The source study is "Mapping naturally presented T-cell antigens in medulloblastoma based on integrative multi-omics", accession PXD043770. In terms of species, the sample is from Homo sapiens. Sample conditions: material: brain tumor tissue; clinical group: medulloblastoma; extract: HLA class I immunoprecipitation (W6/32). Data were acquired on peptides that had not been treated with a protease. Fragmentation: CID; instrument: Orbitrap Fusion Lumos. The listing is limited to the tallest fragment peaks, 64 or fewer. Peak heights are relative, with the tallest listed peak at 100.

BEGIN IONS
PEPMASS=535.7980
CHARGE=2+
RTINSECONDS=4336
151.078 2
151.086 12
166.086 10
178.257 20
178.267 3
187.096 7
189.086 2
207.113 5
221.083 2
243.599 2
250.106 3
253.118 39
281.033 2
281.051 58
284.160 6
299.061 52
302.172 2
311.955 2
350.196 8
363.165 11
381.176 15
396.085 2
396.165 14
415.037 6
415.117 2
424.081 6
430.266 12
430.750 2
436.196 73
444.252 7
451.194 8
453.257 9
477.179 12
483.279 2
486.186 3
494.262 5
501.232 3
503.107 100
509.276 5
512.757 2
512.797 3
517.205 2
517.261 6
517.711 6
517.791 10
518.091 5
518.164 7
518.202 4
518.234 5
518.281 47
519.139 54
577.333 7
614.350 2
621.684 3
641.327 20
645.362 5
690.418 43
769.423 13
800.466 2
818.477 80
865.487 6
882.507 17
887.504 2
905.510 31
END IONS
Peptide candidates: {"STLKFLQSF": "99%"}
Mods: none; Chemical formula: C51H79N11O14; Calculated mass: 1069.5808 Da; Precursor error: +0.6 ppm; Explained intensity: 37%; Bond coverage: 7 of 8; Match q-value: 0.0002; Taxon: Homo sapiens; Precursor neutral mass: 1069.581 Da; Order not fixed by the main ion series: S1-T2
Matched peaks:
mz,ion
166.086,y1
189.086,b2
253.118,y2
284.160,b3-H2O
302.172,b3
363.165,y3-H2O
381.176,y3
430.266,b4
444.252,b8-H2O^2
453.257,b8^2
483.279,y8-H2O^2
494.262,y4
577.333,b5
641.327,y5
690.418,b6
769.423,y6
800.466,b7-H2O
818.477,b7
865.487,y7-NH3
882.507,y7
887.504,b8-H2O
905.510,b8